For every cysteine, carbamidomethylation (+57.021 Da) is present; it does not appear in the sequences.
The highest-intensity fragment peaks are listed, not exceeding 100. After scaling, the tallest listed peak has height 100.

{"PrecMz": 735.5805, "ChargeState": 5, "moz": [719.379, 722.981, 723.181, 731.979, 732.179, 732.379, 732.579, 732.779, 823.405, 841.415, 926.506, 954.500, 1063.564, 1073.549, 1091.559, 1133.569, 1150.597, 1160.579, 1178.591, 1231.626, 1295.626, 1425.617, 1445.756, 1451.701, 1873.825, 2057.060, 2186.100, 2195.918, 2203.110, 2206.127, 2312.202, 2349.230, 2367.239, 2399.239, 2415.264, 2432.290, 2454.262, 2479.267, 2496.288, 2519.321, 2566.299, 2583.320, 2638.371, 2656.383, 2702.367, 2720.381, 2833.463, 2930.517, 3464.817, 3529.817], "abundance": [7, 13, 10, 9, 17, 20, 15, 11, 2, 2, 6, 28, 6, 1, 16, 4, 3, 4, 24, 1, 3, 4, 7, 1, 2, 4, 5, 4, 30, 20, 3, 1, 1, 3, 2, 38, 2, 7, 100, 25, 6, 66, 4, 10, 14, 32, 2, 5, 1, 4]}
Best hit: GSPARSSTPLHSPSPIRVHTVVDRPQQPM[Oxidation]THRE (confidence 0.90)
Modifications: oxidation on M29
Elemental formula: C155H253N53O49S
Explained intensity: 80%
Bonds covered: 9 of 32
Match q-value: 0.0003
From protein: BAG family molecular chaperone regulator 3 (BAG3, O95817)
Organism: Homo sapiens
Residues the ladder does not order: G1-S2, P3-T8, P15-D23, R24-E33
Fragment matches: 1295.63 (y10), 2312.20 (y19), 2399.24 (y20 +S), 2496.29 (y21 +P), 2583.32 (y22 +S), 2720.38 (y23 +H), 2833.46 (y24 +L), 2930.52 (y25 +P), 3529.82 (y31), 841.42 (b9), 954.50 (b10 +L), 1091.56 (b11 +H), 1178.59 (b12 +S), 1231.63 (y10-CH4SO), 2432.29 (y21-CH4SO), 2479.27 (y21-NH3), 2519.32 (y22-CH4SO), 2566.30 (y22-NH3), 2656.38 (y23-CH4SO), 2702.37 (y23-H2O), 823.41 (b9-H2O), 1073.55 (b11-H2O), 1160.58 (b12-H2O), 926.51 (a10), 1063.56 (a11), 1150.60 (a12), 731.98 (precursor-H2O⁵⁺), 732.18 (precursor-NH3⁵⁺), 732.38 (precursor-NH3⁵⁺ M+1), 732.58 (precursor-NH3⁵⁺ M+2), 732.78 (precursor-NH3⁵⁺ M+3)

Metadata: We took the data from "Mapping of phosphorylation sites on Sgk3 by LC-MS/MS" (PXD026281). The specimen is from Homo sapiens. The protease here was Glu-C. The mass spectrometer was Q Exactive. Processing: isotope clusters collapsed and converted to charge 1; other peaks left as measured.